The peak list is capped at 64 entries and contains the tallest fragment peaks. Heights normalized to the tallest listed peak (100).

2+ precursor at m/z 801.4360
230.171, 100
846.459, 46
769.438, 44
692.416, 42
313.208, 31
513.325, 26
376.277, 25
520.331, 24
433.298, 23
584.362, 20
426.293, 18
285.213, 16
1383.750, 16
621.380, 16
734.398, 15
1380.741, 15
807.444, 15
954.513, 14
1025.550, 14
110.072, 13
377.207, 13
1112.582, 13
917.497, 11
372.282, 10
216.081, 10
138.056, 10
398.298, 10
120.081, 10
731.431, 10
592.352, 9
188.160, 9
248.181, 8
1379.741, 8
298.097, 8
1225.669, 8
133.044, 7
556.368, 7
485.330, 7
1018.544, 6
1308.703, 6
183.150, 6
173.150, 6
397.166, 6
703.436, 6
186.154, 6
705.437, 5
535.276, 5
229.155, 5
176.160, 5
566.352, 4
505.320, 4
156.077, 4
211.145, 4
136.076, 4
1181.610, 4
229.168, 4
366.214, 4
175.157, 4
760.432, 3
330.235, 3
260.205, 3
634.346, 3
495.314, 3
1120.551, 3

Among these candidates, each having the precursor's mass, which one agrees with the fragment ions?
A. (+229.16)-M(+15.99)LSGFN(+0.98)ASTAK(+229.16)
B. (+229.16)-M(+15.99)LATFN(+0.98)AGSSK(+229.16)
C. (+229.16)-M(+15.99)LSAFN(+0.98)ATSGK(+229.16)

C = (+229.16)-M(+15.99)LSAFN(+0.98)ATSGK(+229.16). The counts of b and y ions that match are 6 for A, 4 for B and 11 for C.

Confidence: very strong, 99%
Ion assignments: 230.171 -> cleaved tag; 846.459 -> b6-CH4SO; 769.438 -> precursor-CH4SO(2+); 692.416 -> y5; 513.325 -> b3-CH4SO; 376.277 -> y1; 520.331 -> y3; 433.298 -> y2; 584.362 -> b4-CH4SO; 426.293 -> b2-CH4SO; 621.380 -> y4; 807.444 -> y6; 954.513 -> y7; 1025.550 -> y8; 377.207 -> b1; 1112.582 -> y9; 917.497 -> b7-CH4SO; 120.081 -> F immonium; 731.431 -> b5-CH4SO; 1225.669 -> y10; 1018.544 -> b8-CH4SO